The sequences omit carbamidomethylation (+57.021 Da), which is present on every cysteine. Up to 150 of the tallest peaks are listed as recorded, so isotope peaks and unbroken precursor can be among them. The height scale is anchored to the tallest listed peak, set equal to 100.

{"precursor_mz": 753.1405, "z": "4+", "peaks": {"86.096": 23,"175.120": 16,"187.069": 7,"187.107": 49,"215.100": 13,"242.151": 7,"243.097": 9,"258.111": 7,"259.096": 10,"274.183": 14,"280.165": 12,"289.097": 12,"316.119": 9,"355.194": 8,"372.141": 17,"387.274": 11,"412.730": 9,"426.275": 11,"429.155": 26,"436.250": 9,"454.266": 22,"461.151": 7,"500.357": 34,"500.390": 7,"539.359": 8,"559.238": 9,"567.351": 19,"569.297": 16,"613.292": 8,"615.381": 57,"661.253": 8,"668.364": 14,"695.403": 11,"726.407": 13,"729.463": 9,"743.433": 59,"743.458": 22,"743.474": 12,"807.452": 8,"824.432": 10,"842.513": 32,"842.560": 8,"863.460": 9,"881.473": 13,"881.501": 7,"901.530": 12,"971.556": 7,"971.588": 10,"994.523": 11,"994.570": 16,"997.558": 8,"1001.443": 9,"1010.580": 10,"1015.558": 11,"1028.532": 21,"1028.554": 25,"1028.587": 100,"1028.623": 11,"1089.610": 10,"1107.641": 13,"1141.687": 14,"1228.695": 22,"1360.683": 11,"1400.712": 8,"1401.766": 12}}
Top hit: DVPSLGVLQEGLLCQGDSLGEVQDLLVR
Certainty: 99%
PTMs: only the fixed ones | Formula: C129H217N35O45S | Share of listed intensity explained: 53% | Bonds covered: 13 of 27 | Protein match: Bromodomain adjacent to zinc finger domain protein 2A (BAZ2A, Q9UIF9) | Protein's organism: Homo sapiens
Ions assigned: 1028.587 = y(9); 743.433 = y(6); 615.381 = y(5); 187.107 = a(2); 500.357 = y(4); 842.513 = y(7); 86.096 = Imm-L/I; 1228.695 = y(11); 454.266 = int(PSLGV); 567.351 = int(PSLGVL); 175.120 = y(1); 569.297 = b(6); 668.364 = b(7); 274.183 = y(2); 726.407 = y(6)-NH3; 215.100 = b(2); 289.097 = int(CQ); 387.274 = y(3); 1010.580 = y(9)-H2O; 242.151 = int(LQ); 258.111 = int(QE); 971.556 = y(8)

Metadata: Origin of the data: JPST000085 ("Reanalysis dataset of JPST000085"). Sample organism: Homo sapiens. Experimental condition: strain: 585A1 induced pluripotent stem cell line; material: cells. The sample was digested using trypsin. Acquired on TripleTOF 5600.